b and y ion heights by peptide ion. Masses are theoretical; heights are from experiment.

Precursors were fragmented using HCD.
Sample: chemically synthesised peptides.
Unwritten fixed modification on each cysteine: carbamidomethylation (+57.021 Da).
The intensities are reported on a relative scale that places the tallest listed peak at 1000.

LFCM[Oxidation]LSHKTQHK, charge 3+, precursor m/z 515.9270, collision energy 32
{147.1128, 110} y1+
{261.1598, 140} b2+
{284.1717, 140} y2+
{321.1901, 10} y5++
{389.7196, 40} y6++
{412.2303, 20} y3+
{433.2356, 70} y7++
{489.7776, 60} y8++
{513.2780, 120} y4+
{563.2953, 150} y9++
{568.2258, 30} b4+
{641.3729, 100} y5+
{643.3106, 1000} y10++
{700.3341, 20} b11++
{716.8448, 810} y11++
{778.4318, 110} y6+
{865.4639, 130} y7+
{978.5479, 100} y8+
{1125.5834, 10} y9+

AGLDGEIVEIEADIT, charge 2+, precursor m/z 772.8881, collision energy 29
{120.0655, 370} y1+
{233.1496, 280} y2+
{242.1499, 120} b3+
{357.1768, 200} b4+
{543.2409, 520} b6+
{656.3250, 680} b7+
{755.3934, 670} b8+
{884.4360, 1000} b9+
{997.5201, 630} b10+
{1126.5626, 330} b11+
{1197.5997, 110} b12+
{1312.6267, 830} b13+

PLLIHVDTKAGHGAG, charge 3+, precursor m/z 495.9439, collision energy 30
{147.0764, 90} y2+
{204.0979, 50} y3+
{211.1441, 620} b2+
{287.6892, 280} b5++
{299.1588, 40} y7++
{324.2282, 320} b3+
{337.2234, 50} b6++
{341.1568, 100} y4+
{349.6826, 350} y8++
{394.7369, 160} b7++
{398.1783, 70} y5+
{407.1961, 40} y9++
{437.3122, 90} b4+
{445.2607, 20} b8++
{456.7303, 130} y10++
{469.2154, 290} y6+
{525.2598, 1000} y11++
{574.3712, 220} b5+
{581.8018, 390} y12++
{597.3104, 110} y7+
{638.3439, 750} y13++
{641.8669, 80} b12++
{673.4396, 30} b6+
{694.8859, 570} y14++
{698.3580, 220} y8+
{788.4665, 150} b7+
{813.3849, 470} y9+
{912.4534, 290} y10+
{1049.5123, 90} y11+
{1162.5963, 20} y12+

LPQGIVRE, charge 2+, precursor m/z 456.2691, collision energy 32
{211.1441, 70} b2+
{304.1616, 80} y2+
{339.2027, 30} b3+
{351.2007, 40} y6++
{396.2242, 30} b4+
{399.7271, 1000} y7++
{403.2299, 80} y3+
{509.3082, 40} b5+
{516.3140, 60} y4+
{573.3355, 830} y5+
{701.3940, 730} y6+
{798.4468, 260} y7+

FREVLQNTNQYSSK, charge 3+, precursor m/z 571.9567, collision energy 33
{147.1128, 240} y1+
{234.1448, 210} y2+
{266.6476, 30} b4++
{304.1768, 50} b2+
{321.1768, 380} y3+
{323.1896, 90} b5++
{387.2189, 40} b6++
{433.2194, 190} b3+
{444.2403, 20} b7++
{484.2402, 370} y4+
{494.7642, 60} b8++
{532.2878, 1000} b4+
{535.2491, 20} y9++
{551.7856, 30} b9++
{612.2988, 220} y5+
{645.3719, 970} b5+
{726.3417, 450} y6+
{773.4304, 440} b6+
{827.3893, 230} y7+
{887.4734, 220} b7+
{988.5211, 30} b8+
{1069.4908, 40} y9+

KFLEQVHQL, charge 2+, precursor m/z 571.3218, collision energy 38
{132.1019, 102} y1+
{260.1605, 245} y2+
{276.1707, 163} b2+
{389.2547, 102} b3+
{397.2194, 1000} y3+
{441.7452, 122} b7++
{496.2878, 163} y4+
{505.7745, 61} b8++
{624.3464, 245} y5+
{646.3559, 102} b5+
{745.4243, 306} b6+
{753.3890, 224} y6+
{866.4730, 306} y7+
{882.4832, 367} b7+
{1013.5414, 184} y8+

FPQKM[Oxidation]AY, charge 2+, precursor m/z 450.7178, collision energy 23
{182.0812, 170} y1+
{245.1284, 90} b2+
{253.1183, 40} y2+
{328.6573, 30} y5++
{360.1809, 160} b6++
{373.1870, 20} b3+
{377.1836, 1000} y6++
{400.1537, 10} y3+
{501.2820, 20} b4+
{528.2487, 50} y4+
{648.3174, 40} b5+
{656.3073, 170} y5+
{719.3545, 120} b6+
{753.3600, 210} y6+

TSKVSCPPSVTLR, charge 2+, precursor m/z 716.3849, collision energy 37
{175.1190, 260} y1+
{189.0870, 60} b2+
{317.1819, 110} b3+
{389.2507, 60} y3+
{416.2504, 210} b4+
{503.2824, 40} b5+
{672.4039, 110} y6+
{769.4567, 850} y7+
{929.4873, 250} y8+
{1016.5193, 1000} y9+
{1115.5878, 380} y10+

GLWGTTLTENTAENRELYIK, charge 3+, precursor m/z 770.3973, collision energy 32
{147.1128, 1000} y1+
{171.1128, 316} b2+
{260.1969, 649} y2+
{414.2136, 298} b4+
{423.2602, 351} y3+
{536.3442, 228} y4+
{618.8328, 140} y10++
{675.8542, 263} y11++
{740.3755, 123} y12++
{790.8994, 930} y13++
{847.4414, 614} y14++
{897.9653, 491} y15++
{935.5309, 211} y7+
{948.4891, 438} y16++
{959.4833, 158} b9+
{976.9998, 877} y17++
{1064.5735, 281} y8+
{1070.0394, 246} y18++
{1135.6106, 281} y9+
{1580.7915, 175} y13+
{1693.8755, 158} y14+

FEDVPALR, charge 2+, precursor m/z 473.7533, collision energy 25
{175.1190, 30} y1+
{228.6501, 40} y4++
{277.1183, 440} b2+
{359.2401, 20} y3+
{392.1452, 480} b3+
{456.2929, 1000} y4+
{491.2137, 60} b4+
{555.3613, 210} y5+
{670.3882, 1000} y6+
{799.4308, 170} y7+

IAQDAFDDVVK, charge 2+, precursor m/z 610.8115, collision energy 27
{147.1128, 296} y1+
{185.1284, 873} b2+
{246.1812, 197} y2+
{313.1870, 338} b3+
{345.2496, 113} y3+
{361.6896, 56} y6++
{397.2082, 70} y7++
{428.2140, 169} b4+
{460.2766, 211} y4+
{499.2511, 70} b5+
{518.7509, 774} y9++
{554.2695, 225} y10++
{575.3035, 437} y5+
{722.3719, 549} y6+
{793.4091, 451} y7+
{876.3734, 14} b8+
{908.4360, 1000} y8+
{975.4418, 14} b9+
{1036.4945, 479} y9+
{1107.5317, 437} y10+

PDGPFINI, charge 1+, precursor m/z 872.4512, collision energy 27
{213.0870, 30} b2+
{270.1085, 90} b3+
{359.2289, 40} y3+
{367.1612, 30} b4+
{514.2296, 620} b5+
{603.3501, 190} y5+
{627.3137, 1000} b6+
{660.3715, 170} y6+
{741.3566, 360} b7+

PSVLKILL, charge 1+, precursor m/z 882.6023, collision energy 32
{185.0921, 130} b2+
{245.1860, 40} y2+
{284.1605, 950} b3+
{397.2445, 730} b4+
{486.3650, 200} y4+
{525.3395, 640} b5+
{599.4490, 60} y5+
{638.4236, 1000} b6+
{751.5076, 570} b7+

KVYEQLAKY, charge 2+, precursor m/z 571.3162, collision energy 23
{182.0812, 484} y1+
{228.1707, 322} b2+
{310.1761, 677} y2+
{381.2133, 258} y3+
{391.2340, 97} b3+
{480.7793, 516} b8++
{494.2973, 97} y4+
{520.2766, 161} b4+
{622.3559, 129} y5+
{648.3351, 97} b5+
{751.3985, 97} y6+
{761.4192, 226} b6+
{832.4564, 1000} b7+
{914.4618, 581} y7+
{960.5513, 194} b8+
{1013.5302, 419} y8+